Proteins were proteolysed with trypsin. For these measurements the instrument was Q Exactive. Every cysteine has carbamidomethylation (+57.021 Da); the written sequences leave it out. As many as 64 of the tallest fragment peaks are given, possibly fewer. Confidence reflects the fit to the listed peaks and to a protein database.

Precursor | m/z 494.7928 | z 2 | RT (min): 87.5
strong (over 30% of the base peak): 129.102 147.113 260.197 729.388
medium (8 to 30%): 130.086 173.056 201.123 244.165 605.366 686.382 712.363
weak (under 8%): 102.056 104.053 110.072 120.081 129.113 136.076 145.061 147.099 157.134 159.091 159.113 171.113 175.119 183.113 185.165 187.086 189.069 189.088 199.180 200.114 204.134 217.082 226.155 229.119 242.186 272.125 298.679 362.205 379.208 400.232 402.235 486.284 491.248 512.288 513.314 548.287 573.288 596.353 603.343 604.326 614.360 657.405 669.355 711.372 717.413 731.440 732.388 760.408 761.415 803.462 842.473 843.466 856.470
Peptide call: [Carbamyl]-RLSLTDIK
Conf.: 80%
Measured neutral mass: 987.571 Da
Ion assignments:
  729.388 b6
  147.113 y1
  260.197 y2
  129.102 y1-H2O
  130.086 y1-NH3
  712.363 b6-NH3
  201.123 int LS
  217.082 int TD
  614.360 b5
  513.314 b4
  842.473 b7
  242.186 y2-H2O
  229.119 int DI
  189.088 int TD-CO
  200.114 b1
  400.232 b3
  298.679 b5-H2O(2+)
  596.353 b5-H2O
  183.113 int LS-H2O
  486.284 p-NH3(2+)
  129.113 immonium R
  711.372 b6-H2O